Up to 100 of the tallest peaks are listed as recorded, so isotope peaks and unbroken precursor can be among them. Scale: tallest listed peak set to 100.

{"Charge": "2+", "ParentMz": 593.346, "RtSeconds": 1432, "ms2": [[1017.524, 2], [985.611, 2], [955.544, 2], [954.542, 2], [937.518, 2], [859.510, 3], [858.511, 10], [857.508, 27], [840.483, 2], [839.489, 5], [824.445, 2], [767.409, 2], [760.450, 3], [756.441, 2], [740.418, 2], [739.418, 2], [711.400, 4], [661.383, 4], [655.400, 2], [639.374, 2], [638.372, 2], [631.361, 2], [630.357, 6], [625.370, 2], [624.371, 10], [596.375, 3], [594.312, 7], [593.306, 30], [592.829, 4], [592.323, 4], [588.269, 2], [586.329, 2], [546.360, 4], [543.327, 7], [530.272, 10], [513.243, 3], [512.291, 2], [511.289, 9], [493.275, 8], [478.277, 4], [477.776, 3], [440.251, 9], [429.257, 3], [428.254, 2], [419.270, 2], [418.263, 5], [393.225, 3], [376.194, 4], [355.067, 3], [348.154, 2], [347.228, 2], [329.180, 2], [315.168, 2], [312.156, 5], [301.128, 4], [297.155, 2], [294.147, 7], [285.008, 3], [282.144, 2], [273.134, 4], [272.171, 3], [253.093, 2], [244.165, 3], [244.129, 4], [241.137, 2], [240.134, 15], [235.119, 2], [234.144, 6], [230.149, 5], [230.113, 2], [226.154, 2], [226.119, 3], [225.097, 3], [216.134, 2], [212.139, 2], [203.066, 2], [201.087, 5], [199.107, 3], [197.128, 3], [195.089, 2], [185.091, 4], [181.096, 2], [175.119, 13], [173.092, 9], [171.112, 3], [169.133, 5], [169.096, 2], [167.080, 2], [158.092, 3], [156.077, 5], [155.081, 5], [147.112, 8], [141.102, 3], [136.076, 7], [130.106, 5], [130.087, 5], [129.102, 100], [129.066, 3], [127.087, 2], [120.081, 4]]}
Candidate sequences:
- AEKPVDKALSK - confident, 99%
Modified residues: none; Elemental formula: C52H92N14O17; Intensity explained: 47%; Bond coverage: 9 of 10; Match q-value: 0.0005; Cleavage: one end was not made by the enzyme; Residues the ladder does not order: A1-E2
Ions assigned:
y1-H2O: 129.102
y1-NH3: 130.087
y1-H2O iso1: 130.106
y1: 147.112
a2: 173.092
b2: 201.087
y2-H2O: 216.134
y2: 234.144
b3-NH3: 312.156
internal-DKA: 315.168
b3: 329.180
y3: 347.228
y4: 418.263
y4 iso1: 419.270
y8++: 429.257
internal-KPVD: 440.251
b10-H2O++: 511.289
y5: 546.360
internal-PVDKAL: 624.371
internal-PVDKAL iso1: 625.370
y6: 661.383
y7: 760.450
y8-H2O: 839.489
y8: 857.508
y8 iso1: 858.511
y8 iso2: 859.510
y9: 985.611

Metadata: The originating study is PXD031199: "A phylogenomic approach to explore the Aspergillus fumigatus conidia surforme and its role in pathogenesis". Sample conditions: material: conidial surface peptides (trypsin shaving); medium: potato dextrose agar. The protease used was trypsin. Spectrometer: Q Exactive HF.